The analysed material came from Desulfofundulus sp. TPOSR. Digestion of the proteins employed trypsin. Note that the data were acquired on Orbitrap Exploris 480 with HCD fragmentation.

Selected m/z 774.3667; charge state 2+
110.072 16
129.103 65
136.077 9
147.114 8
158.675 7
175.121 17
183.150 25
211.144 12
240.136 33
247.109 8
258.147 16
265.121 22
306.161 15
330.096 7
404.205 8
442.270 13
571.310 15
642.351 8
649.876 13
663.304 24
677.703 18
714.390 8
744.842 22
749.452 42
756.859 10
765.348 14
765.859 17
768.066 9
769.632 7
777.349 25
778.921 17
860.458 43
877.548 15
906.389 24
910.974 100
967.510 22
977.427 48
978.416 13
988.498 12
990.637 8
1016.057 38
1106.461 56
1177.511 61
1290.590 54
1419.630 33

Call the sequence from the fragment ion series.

A neutral mass of 1546.719 Da follows from the precursor at m/z 774.3667 with charge 2+.

Take water plus a proton (19.018) as the start and read the y series from the C-terminus:
y1 175.121: +156.103 = R
y2 306.161: +131.040 = M
y? 663.304: +357.143 = an unassigned stretch
y? 777.349: +114.045 = N
y? 906.389: +129.040 = E
y? 977.427: +71.038 = A
y? 1106.461: +129.034 = E
y? 1177.511: +71.050 = A
y? 1290.590: +113.079 = L/I
y? 1419.630: +129.040 = E
Between the last y ion and the whole peptide (MH+): 128.10 = K

b series | from N-terminus | start H+ (1.007):
b2 258.147: +257.140 = tentatively E + K, or R + T, order unknown
b4 442.270: +184.123 = tentatively A + L/I, order unknown
b5 571.310: +129.040 = E
b6 642.351: +71.041 = A

Result: KELAEAEN[gap 357.143]MR, incomplete where a mass is shown. I and L are not distinguished.

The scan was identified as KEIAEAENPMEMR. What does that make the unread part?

357.143: PME, 357.136 by calculation
Calculated mass 1546.712 Da; observed 1546.719 Da.

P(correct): 0.99
Ions assigned: 175.121 = y1; 306.161 = y2; 663.304 = y5; 777.349 = y6; 906.389 = y7; 977.427 = y8; 1106.461 = y9; 1177.511 = y10; 1290.590 = y11; 1419.630 = y12; 258.147 = b2; 442.270 = b4; 571.310 = b5; 642.351 = b6; 240.136 = b2-H2O; 765.859 = parent-NH3^2+